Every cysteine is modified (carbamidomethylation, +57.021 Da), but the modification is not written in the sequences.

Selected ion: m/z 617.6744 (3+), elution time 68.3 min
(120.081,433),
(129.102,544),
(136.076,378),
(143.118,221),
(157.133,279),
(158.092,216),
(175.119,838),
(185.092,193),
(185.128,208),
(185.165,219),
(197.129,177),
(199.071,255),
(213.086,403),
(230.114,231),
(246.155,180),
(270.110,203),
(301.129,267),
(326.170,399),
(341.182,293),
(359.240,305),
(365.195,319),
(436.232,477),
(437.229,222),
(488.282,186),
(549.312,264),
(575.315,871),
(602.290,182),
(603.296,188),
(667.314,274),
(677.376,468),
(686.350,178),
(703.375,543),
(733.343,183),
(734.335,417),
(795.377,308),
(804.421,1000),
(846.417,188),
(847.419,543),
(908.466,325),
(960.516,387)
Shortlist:
1. LNHALQLTGVTQSELAR (confident, 99%)
Modified residues: none | Theoretical neutral mass: 1850.0010 Da | Precursor error: +0.2 ppm | Share of listed intensity explained: 50% | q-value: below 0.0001 | Source protein: Phage repressor (PMI2423, B4EWP0) | Species: Proteus mirabilis | Measured neutral mass: 1850.001 Da | Order taken from the database: L1-H3, L7-T8, G9-V10
Annotation: y_7 at 804.421 | y_5 at 575.315 | y_1 at 175.119 | y_6 at 703.375 | b_4 at 436.232 | b_6 at 677.376 | y_9 at 960.516 | b_3 at 365.195 | y_3 at 359.240 | internal AL-CO at 157.133 | b_5 at 549.312 | internal TQ at 230.114 | y_1-NH3 at 158.092 | internal AL at 185.128 | y_4 at 488.282 | y_2 at 246.155 | y_6-NH3 at 686.350

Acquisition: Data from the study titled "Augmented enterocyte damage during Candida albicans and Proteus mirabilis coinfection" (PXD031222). The study's record names Candida albicans and Proteus mirabilis HI4320. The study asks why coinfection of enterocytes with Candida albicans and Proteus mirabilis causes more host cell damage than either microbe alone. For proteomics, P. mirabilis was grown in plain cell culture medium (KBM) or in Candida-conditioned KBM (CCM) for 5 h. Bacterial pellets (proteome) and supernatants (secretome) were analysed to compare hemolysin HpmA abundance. Sample conditions: strain: HI4320; medium: KBM cell culture medium; treatment: none (unconditioned medium); time: 5 h. The digestion used trypsin. Instrument for these spectra: Q Exactive HF.